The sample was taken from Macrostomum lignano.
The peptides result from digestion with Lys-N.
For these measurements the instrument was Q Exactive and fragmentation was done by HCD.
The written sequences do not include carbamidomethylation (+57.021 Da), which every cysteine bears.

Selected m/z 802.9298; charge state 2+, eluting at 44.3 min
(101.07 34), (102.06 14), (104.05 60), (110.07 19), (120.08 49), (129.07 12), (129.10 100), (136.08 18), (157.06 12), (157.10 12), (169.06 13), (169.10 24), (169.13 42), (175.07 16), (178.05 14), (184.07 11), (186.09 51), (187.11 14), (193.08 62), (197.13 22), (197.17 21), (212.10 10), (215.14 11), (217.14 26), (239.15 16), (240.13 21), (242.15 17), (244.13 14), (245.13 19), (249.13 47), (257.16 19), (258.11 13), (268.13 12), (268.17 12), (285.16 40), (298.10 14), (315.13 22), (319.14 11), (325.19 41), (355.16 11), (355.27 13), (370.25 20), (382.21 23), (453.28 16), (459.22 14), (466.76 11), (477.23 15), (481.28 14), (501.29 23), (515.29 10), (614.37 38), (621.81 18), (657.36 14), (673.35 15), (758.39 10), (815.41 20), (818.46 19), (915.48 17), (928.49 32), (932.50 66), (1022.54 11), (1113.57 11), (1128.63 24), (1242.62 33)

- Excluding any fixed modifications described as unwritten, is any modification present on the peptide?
  No.

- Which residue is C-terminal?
  The residue is serine (S).

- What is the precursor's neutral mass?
  It is 1603.845 Da, since (m/z − 1.00728) × 2 gives that value.

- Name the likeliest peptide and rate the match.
  KQIMIGFNPVQGVSS, 0.99

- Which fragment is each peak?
  932.50 (b8), 193.08 (y2), 104.05 (Imm-M), 120.08 (Imm-F), 325.19 (PVQ internal), 285.16 (VQG internal), 614.37 (b5), 101.07 (Imm-Q), 1128.63 (b10), 501.29 (b4), 382.21 (PVQG internal), 240.13 (b2-NH3), 370.25 (b3), 257.16 (b2), 818.46 (b7), 915.48 (b8-NH3), 239.15 (b2-H2O), 175.07 (y2-H2O), 673.35 (y7), 477.23 (y5), 481.28 (PVQGV internal), 244.13 (GVS internal), 657.36 (b12++), 459.22 (y5-H2O), 319.14 (GFN internal), 466.76 (b8++), 515.29 (b9++)

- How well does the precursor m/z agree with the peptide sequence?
  Compared with the calculated m/z (802.9269), the error amounts to +3.6 ppm.